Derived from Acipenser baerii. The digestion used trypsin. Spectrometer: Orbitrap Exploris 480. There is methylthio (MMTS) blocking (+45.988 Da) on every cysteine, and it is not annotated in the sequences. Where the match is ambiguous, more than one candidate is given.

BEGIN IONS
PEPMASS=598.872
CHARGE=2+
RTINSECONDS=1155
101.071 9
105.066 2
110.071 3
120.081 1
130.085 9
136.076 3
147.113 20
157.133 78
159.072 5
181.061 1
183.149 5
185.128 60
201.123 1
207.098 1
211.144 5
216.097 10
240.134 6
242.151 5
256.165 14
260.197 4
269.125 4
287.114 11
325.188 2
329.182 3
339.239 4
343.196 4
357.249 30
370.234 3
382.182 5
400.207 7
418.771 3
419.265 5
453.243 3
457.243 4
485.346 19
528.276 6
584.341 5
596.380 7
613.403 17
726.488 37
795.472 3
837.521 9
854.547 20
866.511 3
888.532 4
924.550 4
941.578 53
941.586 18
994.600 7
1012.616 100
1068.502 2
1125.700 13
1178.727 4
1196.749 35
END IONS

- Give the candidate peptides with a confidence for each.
  ALASQLQKPIK (confidence 99%)

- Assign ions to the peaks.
  y1 147.11, y2 260.20, y3 357.25, y4 485.35, y5 613.40, y6 726.49, y7 854.55, y8 941.58, y9 1012.62, y10 1125.70, b2 185.13, b3 256.17, b4 343.20, b6 584.34, y1-NH3 130.09, y3-H2O 339.24, y5-NH3 596.38, y7-NH3 837.52, y7-NH3^2+ 419.27, y8-NH3 924.55, y9-H2O 994.60, b4-H2O 325.19, b5-H2O 453.24, a2 157.13, int(PI-CO) 183.15, int(PI) 211.14, int(SQ) 216.10, int(QL) 242.15, int(SQL) 329.18, int(SQLQ) 457.24, Imm-Q 101.07